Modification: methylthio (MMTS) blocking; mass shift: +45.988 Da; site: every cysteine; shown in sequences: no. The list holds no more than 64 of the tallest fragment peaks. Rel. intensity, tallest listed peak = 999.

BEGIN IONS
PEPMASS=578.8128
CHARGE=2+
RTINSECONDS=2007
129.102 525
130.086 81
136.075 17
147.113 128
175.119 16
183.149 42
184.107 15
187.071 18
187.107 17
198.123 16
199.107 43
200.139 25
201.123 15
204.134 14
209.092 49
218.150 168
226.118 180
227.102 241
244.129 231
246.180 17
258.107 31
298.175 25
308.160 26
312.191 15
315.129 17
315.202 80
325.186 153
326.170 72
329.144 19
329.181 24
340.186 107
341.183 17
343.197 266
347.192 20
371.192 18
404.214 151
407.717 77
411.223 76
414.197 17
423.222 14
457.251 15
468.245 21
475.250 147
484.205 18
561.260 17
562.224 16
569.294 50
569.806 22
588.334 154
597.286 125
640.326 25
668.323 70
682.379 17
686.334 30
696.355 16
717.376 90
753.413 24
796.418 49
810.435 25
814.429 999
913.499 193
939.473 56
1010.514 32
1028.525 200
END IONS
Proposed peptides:
1. KDVPELAGEAK (prob. 0.50)
2. KDVPEIAGEAK (prob. 0.50)
I/L variants: identical fragment masses.
Ions assigned (top candidate): 129.102 -> y1-H2O+; 130.086 -> y1-NH3+; 147.113 -> y1+; 187.071 -> internal GE; 200.139 -> y2-H2O+; 201.123 -> y2-NH3+; 218.150 -> y2+; 226.118 -> b2-H2O+; 227.102 -> b2-NH3+; 244.129 -> b2+; 258.107 -> internal AGE; 315.202 -> a3+; 325.186 -> b3-H2O+; 326.170 -> b3-NH3+; 329.144 -> internal AGEA; 329.181 -> y3-H2O+; 340.186 -> internal PEL; 343.197 -> b3+; 347.192 -> y3+; 371.192 -> internal ELAG; 404.214 -> y4+; 407.717 -> y8++; 411.223 -> internal PELA; 423.222 -> b4-NH3+; 457.251 -> y9++; 468.245 -> internal PELAG; 475.250 -> y5+; 569.294 -> b5+; 569.806 -> p-H2O++; 588.334 -> y6+; 597.286 -> internal PELAGE; 682.379 -> b6+; 717.376 -> y7+; 753.413 -> b7+; 796.418 -> y8-H2O+; 810.435 -> b8+; 814.429 -> y8+; 913.499 -> y9+; 939.473 -> b9+; 1010.514 -> b10+; 1028.525 -> y10+

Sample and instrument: The sample derives from Marchantia polymorpha. The digestion used trypsin. The mass spectrometer used was Orbitrap Exploris 480, with HCD as the fragmentation method.